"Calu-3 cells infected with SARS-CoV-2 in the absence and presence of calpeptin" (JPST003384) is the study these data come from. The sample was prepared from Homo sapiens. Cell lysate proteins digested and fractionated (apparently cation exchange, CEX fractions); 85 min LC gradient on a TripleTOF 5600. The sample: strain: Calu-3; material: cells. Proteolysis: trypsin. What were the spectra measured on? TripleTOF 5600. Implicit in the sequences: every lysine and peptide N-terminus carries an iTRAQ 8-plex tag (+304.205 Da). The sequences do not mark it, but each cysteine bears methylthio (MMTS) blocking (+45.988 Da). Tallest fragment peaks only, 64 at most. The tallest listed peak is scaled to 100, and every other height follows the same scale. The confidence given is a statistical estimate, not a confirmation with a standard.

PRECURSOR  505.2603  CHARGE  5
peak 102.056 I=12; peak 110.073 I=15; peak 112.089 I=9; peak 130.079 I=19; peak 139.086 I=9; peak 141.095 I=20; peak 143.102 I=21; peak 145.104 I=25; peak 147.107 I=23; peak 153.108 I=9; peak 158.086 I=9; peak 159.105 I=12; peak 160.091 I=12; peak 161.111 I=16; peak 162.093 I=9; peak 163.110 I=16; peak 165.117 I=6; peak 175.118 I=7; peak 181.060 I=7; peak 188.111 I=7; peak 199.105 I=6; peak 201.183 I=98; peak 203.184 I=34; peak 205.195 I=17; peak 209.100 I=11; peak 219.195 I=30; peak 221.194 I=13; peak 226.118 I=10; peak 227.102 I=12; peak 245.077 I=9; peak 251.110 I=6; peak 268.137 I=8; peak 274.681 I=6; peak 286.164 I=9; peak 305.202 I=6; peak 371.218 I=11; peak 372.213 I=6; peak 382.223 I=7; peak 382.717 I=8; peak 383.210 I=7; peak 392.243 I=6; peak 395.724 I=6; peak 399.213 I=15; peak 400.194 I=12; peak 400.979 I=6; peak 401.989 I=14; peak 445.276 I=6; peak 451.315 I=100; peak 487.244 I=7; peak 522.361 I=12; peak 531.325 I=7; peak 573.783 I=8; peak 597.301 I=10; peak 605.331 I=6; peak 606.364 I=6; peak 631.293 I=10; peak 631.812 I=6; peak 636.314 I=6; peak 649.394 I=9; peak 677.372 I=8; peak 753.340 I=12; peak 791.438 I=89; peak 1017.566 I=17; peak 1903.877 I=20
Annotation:
451.32	y1
522.36	y2
445.28	y5^2
392.24	b1
274.68	b2^2
791.44	b4
573.78	b7^2
631.29	b8^2
753.34	b10^2
1903.88	b13
531.33	b2-NH3
649.39	a3
399.21	QRN internal
400.19	REN internal
102.06	immonium E
First choice: SRENPEEDEDQRNPAK 99%
Formula: C89[13C]14H168N32[15N]2O39 | Matched intensity: 33% | Protein match: Sterol O-acyltransferase 1 (SOAT1, P35610) | Position in protein: 16-31 | Species: Homo sapiens | Order taken from the database: E3-N4, P5-E7, E9-D10, R12-N13